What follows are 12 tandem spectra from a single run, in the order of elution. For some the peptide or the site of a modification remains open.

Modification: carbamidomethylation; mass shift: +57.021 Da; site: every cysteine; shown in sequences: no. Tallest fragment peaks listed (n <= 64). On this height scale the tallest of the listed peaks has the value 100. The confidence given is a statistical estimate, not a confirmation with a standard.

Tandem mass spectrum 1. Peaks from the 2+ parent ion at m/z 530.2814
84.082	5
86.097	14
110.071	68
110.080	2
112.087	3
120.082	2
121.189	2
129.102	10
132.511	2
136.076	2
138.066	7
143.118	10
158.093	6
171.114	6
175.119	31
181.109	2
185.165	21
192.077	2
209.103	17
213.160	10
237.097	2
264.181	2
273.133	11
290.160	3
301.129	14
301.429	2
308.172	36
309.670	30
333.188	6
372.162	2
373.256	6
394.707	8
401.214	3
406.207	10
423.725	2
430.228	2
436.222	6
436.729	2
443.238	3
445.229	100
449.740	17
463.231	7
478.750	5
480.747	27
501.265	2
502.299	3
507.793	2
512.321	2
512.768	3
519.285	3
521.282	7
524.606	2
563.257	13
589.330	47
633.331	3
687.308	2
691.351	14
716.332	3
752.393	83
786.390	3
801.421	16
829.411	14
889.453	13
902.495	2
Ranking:
#1 VAHYSE(+14.02)LAR (0.40)
#2 none of these (0.60)
Measured neutral mass: 1058.548 Da
Labelled peaks: immonium L/I at 86.097 | immonium H at 110.071 | immonium R-NH3 at 112.087 | immonium Y at 136.076 | a2 at 143.118 | y1-NH3 at 158.093 | b2 at 171.114 | y1 at 175.119 | AH-CO internal at 181.109 | AH internal at 209.103 | HY-CO internal at 273.133 | b3-H2O at 290.160 | HY internal at 301.129 | b3 at 308.172 | y7-H2O^2 at 436.222 | y7^2 at 445.229 | y8^2 at 480.747 | y4 at 502.299 | prec-H2O^2 at 521.282 | y5 at 589.330 | y6 at 752.393 | y7 at 889.453

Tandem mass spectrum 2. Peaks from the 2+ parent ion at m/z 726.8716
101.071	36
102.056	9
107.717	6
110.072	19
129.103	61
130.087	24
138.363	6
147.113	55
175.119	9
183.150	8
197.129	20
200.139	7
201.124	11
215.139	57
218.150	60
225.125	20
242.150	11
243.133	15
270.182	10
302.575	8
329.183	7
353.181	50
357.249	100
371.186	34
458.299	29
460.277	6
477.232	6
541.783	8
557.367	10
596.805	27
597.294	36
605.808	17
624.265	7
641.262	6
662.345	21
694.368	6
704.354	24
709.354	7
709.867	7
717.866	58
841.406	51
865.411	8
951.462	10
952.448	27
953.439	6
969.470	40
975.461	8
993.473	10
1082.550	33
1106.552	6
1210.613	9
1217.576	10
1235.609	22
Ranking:
#1 EIQLQHDELEAK (0.75)
#2 none of these (0.25)
Measured neutral mass: 1451.729 Da
Labelled peaks: immonium Q at 101.071 | a1 at 102.056 | immonium H at 110.072 | y1-H2O at 129.103 | y1-NH3 at 130.087 | y1 at 147.113 | y2-H2O at 200.139 | y2-NH3 at 201.124 | a2 at 215.139 | y2 at 218.150 | b2-H2O at 225.125 | IQ internal at 242.150 | b2 at 243.133 | y3-H2O at 329.183 | b3-H2O at 353.181 | b3 at 371.186 | y4 at 460.277 | y9^2 at 541.783 | y10-H2O^2 at 596.805 | y10-NH3^2 at 597.294 | y10^2 at 605.808 | y11^2 at 662.345 | y6 at 704.354 | prec-H2O^2 at 717.866 | y7 at 841.406 | y8-H2O at 951.462 | y8-NH3 at 952.448 | y8 at 969.470 | b8-H2O at 975.461 | b8 at 993.473 | y9 at 1082.550 | b9 at 1106.552 | y10 at 1210.613 | b10-H2O at 1217.576 | b10 at 1235.609

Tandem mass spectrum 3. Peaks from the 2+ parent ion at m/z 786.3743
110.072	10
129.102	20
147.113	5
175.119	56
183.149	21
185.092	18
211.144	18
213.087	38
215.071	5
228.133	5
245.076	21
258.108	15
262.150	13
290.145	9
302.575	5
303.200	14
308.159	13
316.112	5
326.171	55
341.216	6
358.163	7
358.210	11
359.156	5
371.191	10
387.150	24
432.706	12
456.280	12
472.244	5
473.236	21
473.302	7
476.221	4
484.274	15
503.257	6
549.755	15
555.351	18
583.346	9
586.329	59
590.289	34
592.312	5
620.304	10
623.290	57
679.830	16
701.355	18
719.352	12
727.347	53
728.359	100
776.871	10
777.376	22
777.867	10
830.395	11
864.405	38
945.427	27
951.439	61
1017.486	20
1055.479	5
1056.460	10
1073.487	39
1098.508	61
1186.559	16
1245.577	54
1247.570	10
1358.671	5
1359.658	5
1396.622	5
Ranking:
#1 DPIFYSHHANVDR picked at isotope +1 (0.50)
#2 DPLFYSHHANVDR picked at isotope +1 (0.50)
The I/L forms fit the peaks equally well.
Measured neutral mass: 1570.734 Da (M+1 peak)
Labelled peaks, taking the likeliest candidate: immonium H at 110.072 | y1 at 175.119 | PI-CO internal at 183.149 | a2 at 185.092 | PI internal at 211.144 | b2 at 213.087 | y2 at 290.145 | b3-H2O at 308.159 | b3 at 326.171 | PIF internal at 358.210 | b4 at 473.236 | y4 at 503.257 | y9^2 at 549.755 | y10^2 at 623.290 | y11^2 at 679.830 | y12-H2O^2 at 719.352 | y12^2 at 728.359 | prec-H2O^2 at 776.871 | prec-H2O^2 13C at 777.376 | y7-H2O at 830.395 | y9 at 1098.508 | y10 at 1245.577 | y11 at 1358.671 | b12 at 1396.622

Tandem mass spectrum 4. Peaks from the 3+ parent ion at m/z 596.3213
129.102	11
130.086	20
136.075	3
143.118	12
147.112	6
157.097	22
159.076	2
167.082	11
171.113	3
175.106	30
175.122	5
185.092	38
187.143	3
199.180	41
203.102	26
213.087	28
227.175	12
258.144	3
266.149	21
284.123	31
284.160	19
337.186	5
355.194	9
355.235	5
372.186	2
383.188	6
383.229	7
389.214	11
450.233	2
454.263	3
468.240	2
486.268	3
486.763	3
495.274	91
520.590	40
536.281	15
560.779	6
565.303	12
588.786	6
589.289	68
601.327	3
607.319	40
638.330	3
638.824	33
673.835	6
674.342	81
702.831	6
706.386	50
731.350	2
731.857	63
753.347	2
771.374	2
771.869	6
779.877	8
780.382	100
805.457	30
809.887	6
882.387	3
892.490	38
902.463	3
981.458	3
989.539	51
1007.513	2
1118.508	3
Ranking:
#1 LLPDAVGTTCGQRLER picked at isotope +1 (0.90)
Formula: C74H128N24O25S
Bonds covered: 7 of 15
Measured neutral mass: 1785.942 Da (M+1 peak)
Labelled peaks: y1 at 175.122 | a2 at 199.180 | b2 at 227.175 | VGT internal at 258.144 | PDA internal at 284.123 | y14^3 at 520.590 | y9^2 at 560.779 | y10^2 at 589.289 | y11^2 at 638.824 | y12^2 at 674.342 | y13^2 at 731.857 | y14-H2O^2 at 771.374 | y14-NH3^2 at 771.869 | y14^2 at 780.382

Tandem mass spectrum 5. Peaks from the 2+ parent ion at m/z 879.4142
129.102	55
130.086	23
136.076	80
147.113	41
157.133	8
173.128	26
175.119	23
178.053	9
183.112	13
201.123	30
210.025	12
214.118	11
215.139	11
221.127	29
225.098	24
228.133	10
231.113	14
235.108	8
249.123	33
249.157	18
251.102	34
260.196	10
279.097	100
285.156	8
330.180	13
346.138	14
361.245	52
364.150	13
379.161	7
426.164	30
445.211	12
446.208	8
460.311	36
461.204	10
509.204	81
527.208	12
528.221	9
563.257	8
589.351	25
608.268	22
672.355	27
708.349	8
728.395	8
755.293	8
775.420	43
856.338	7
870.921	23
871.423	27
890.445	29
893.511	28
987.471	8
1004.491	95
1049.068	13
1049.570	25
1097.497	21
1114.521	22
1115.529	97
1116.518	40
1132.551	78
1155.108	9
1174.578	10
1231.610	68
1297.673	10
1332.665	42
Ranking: none found
Measured neutral mass: 1756.814 Da

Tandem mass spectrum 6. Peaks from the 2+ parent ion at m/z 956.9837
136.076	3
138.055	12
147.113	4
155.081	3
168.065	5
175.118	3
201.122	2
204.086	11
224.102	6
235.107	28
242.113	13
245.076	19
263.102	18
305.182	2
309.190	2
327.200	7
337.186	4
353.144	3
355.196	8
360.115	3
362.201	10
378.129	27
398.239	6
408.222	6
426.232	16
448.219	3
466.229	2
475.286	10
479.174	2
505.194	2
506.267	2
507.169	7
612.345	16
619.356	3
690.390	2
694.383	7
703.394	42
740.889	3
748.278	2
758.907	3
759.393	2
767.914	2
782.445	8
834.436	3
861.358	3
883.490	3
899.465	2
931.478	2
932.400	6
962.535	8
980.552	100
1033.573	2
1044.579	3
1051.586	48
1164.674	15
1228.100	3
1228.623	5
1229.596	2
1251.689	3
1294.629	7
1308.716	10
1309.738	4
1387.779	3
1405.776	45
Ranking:
#1 DFDEPGSLAPTGLHLGGTK picked at isotope +1 (0.99)
Formula: C84H130N22O29
Bonds covered: 15 of 18
Measured neutral mass: 1911.953 Da (M+1 peak)
Labelled peaks: y1 at 147.113 | PG internal at 155.081 | SL internal at 201.122 | PGS-H2O internal at 224.102 | a2 at 235.107 | PGS internal at 242.113 | DE internal at 245.076 | b2 at 263.102 | y3 at 305.182 | PGSL internal at 355.196 | b3-H2O at 360.115 | y4 at 362.201 | b3 at 378.129 | PGSLA internal at 426.232 | y5 at 475.286 | a4 at 479.174 | PTGLH internal at 506.267 | b4 at 507.169 | y6 at 612.345 | PTGLHL internal at 619.356 | y15-H2O^2 at 694.383 | y15^2 at 703.394 | b7 at 748.278 | y16-H2O^2 at 758.907 | y16-NH3^2 at 759.393 | y16^2 at 767.914 | y8 at 782.445 | b8 at 861.358 | y9 at 883.490 | b9 at 932.400 | y10-H2O at 962.535 | y10 at 980.552 | y11-H2O at 1033.573 | y11 at 1051.586 | y12 at 1164.674 | y13 at 1251.689 | y14 at 1308.716 | y15-H2O at 1387.779 | y15 at 1405.776

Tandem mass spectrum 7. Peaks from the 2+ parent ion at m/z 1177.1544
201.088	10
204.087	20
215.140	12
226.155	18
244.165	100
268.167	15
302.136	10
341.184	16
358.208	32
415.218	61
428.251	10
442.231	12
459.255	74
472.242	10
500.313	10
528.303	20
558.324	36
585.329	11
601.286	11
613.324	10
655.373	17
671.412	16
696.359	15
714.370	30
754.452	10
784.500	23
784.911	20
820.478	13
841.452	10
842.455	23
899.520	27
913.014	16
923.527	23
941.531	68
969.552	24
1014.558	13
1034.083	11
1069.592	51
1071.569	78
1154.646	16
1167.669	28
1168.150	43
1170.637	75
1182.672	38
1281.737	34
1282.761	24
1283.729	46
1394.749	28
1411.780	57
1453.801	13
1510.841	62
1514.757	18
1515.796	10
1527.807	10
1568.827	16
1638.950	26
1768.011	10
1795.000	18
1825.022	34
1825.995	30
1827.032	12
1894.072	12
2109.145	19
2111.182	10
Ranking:
#1 LTAEIGEKVQIVGDDLLVTNPK picked at isotope +1 (0.99)
Formula: C104H178N26O35
Bonds covered: 19 of 21
Measured neutral mass: 2352.294 Da (M+1 peak)
Labelled peaks: AE internal at 201.088 | b2 at 215.140 | y2-H2O at 226.155 | y2 at 244.165 | b3-H2O at 268.167 | TAE internal at 302.136 | y3-NH3 at 341.184 | y3 at 358.208 | b4 at 415.218 | IGEK internal at 428.251 | y4-NH3 at 442.231 | y4 at 459.255 | b5 at 528.303 | y5 at 558.324 | b6 at 585.329 | y6 at 671.412 | b7-H2O at 696.359 | b7 at 714.370 | y7 at 784.500 | b15^2 at 784.911 | b16^2 at 841.452 | b8 at 842.455 | y8 at 899.520 | y17^2 at 913.014 | b9-H2O at 923.527 | b9 at 941.531 | y18^2 at 969.552 | y9 at 1014.558 | y19^2 at 1034.083 | b10 at 1069.592 | y10 at 1071.569 | prec-H2O^2 at 1167.669 | prec-NH3^2 at 1168.150 | y11 at 1170.637 | b11 at 1182.672 | b12 at 1281.737 | y12 at 1283.729 | y13-NH3 at 1394.749 | y13 at 1411.780 | b14 at 1453.801 | y14 at 1510.841 | b15 at 1568.827 | y15 at 1638.950 | y16 at 1768.011 | b17 at 1795.000 | y17 at 1825.022 | b18 at 1894.072 | b20 at 2109.145

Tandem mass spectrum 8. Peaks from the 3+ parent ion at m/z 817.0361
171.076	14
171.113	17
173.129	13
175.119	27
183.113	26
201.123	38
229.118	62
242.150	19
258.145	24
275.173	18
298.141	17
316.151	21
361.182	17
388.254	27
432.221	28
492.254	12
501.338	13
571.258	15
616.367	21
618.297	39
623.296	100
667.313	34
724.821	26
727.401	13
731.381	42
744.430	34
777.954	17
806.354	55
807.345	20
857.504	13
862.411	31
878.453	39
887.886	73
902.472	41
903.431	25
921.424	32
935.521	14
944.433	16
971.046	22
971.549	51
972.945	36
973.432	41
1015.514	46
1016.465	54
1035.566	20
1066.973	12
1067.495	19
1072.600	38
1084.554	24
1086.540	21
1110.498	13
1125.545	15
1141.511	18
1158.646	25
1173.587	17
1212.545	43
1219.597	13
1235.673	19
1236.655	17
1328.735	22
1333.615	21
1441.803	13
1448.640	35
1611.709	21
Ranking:
#1 LDSTSGLYYDCSAHFLWAGER picked at isotope +1 (0.99)
Formula: C109H154N28O35S
Bonds covered: 18 of 20
Measured neutral mass: 2448.086 Da (M+1 peak)
Labelled peaks: GL internal at 171.113 | y1 at 175.119 | a2 at 201.123 | b2 at 229.118 | SGL internal at 258.145 | b3-H2O at 298.141 | b3 at 316.151 | y3 at 361.182 | y4 at 432.221 | y5 at 618.297 | y11^2 at 667.313 | y12^2 at 724.821 | y6 at 731.381 | y13^2 at 806.354 | y7 at 878.453 | y14^2 at 887.886 | y15^2 at 944.433 | y16^2 at 972.945 | y8 at 1015.514 | y17^2 at 1016.465 | y18^2 at 1066.973 | y9 at 1086.540 | y19^2 at 1110.498 | y10 at 1173.587 | y11 at 1333.615 | y12 at 1448.640 | y13 at 1611.709

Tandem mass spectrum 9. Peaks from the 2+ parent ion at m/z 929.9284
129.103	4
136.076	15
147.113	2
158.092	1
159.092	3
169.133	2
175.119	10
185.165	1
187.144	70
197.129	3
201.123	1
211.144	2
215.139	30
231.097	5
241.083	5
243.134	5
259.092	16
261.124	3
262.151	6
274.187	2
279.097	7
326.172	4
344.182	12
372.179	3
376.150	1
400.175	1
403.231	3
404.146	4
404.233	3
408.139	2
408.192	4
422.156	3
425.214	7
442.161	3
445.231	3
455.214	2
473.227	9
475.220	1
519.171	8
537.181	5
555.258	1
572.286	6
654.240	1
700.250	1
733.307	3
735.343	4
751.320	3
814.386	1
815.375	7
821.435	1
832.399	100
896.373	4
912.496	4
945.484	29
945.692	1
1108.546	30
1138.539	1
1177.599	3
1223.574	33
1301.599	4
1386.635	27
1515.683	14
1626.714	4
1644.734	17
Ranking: no peptide assigned
Measured neutral mass: 1857.842 Da

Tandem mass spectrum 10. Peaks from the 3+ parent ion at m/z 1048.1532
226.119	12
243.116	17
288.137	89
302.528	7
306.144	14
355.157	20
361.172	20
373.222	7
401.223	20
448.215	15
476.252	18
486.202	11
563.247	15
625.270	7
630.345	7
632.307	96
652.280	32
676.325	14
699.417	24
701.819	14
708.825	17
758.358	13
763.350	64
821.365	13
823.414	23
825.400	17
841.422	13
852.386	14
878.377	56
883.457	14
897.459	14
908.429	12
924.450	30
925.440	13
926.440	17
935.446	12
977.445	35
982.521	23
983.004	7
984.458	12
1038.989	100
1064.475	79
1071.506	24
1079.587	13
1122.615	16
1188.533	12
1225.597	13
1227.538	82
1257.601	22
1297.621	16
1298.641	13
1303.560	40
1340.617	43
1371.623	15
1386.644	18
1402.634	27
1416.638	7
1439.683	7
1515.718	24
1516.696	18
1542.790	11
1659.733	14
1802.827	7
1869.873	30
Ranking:
#1 GMVLP(+15.99)FEPHSITFDEVVYSVDMPQEMK picked at isotope +1 (0.35)
#2 GMVLPFEP(+15.99)HSITFDEVVYSVDMPQEMK picked at isotope +1 (0.35)
#3 GMVLPFEPH(+15.99)SITFDEVVYSVDMPQEMK picked at isotope +1 (0.15)
These differ only in where the modification sits.
Measured neutral mass: 3141.438 Da (M+1 peak)
Labelled peaks, taking the likeliest candidate: b3 at 288.137 | b4 at 401.223 | MPQE internal at 486.202 | y5 at 632.307 | y6 at 763.350 | y7 at 878.377 | b16^2 at 908.429 | y8 at 977.445 | y9 at 1064.475 | y10 at 1227.538

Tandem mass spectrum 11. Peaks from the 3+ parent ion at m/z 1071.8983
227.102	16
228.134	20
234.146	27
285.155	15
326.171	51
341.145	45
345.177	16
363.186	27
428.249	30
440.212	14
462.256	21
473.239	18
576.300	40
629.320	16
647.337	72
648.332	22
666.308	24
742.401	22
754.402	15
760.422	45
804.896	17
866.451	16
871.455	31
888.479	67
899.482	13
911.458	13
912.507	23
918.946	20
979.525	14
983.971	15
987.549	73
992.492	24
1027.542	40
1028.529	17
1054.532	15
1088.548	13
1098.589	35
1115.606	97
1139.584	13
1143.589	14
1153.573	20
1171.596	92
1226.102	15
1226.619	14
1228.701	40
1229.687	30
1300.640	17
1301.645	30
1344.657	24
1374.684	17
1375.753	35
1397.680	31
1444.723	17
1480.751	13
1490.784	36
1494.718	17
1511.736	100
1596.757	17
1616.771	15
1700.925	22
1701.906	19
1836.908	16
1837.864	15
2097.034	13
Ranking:
#1 IAEERILLDGSPESPVEFIQVQIANVESK picked at isotope +3 (0.90)
Formula: C142H232N36O48
Bonds covered: 12 of 28
Measured neutral mass: 3212.673 Da (M+3 peak)
Labelled peaks: y2 at 234.146 | ANV internal at 285.155 | PVE internal at 326.171 | y3-H2O at 345.177 | y3 at 363.186 | y4 at 462.256 | PVEF internal at 473.239 | y5 at 576.300 | y6-H2O at 629.320 | y6 at 647.337 | y7 at 760.422 | y8-NH3 at 871.455 | y8 at 888.479 | y9 at 987.549 | y10-NH3 at 1098.589 | y10 at 1115.606 | y11 at 1228.701 | y12 at 1375.753 | y15 at 1700.925

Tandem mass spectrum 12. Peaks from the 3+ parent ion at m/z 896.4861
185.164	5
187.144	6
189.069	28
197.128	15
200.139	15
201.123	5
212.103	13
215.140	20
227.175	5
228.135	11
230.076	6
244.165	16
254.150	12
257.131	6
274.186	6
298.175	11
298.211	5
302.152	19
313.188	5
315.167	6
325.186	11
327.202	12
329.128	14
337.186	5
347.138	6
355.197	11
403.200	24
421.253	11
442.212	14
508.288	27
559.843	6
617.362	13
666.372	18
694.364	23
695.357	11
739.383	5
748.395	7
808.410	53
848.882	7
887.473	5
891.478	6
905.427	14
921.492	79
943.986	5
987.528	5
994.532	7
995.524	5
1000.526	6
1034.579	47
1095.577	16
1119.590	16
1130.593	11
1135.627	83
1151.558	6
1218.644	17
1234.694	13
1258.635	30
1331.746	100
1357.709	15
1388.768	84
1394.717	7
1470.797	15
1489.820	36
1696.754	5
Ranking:
#1 GDGLGAEIVGTFVLVYTVFSATDAKR picked at isotope +1 (0.90)
Formula: C122H192N30O38
Bonds covered: 8 of 25
Measured neutral mass: 2686.436 Da (M+1 peak)
Labelled peaks: b3 at 230.076 | y7 at 748.395 | y18^2 at 987.528 | y9 at 994.532 | y10 at 1095.577 | y11 at 1258.635 | y12 at 1357.709 | y13 at 1470.797

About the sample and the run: The proteins had been digested by trypsin. Instrument | Q Exactive HF.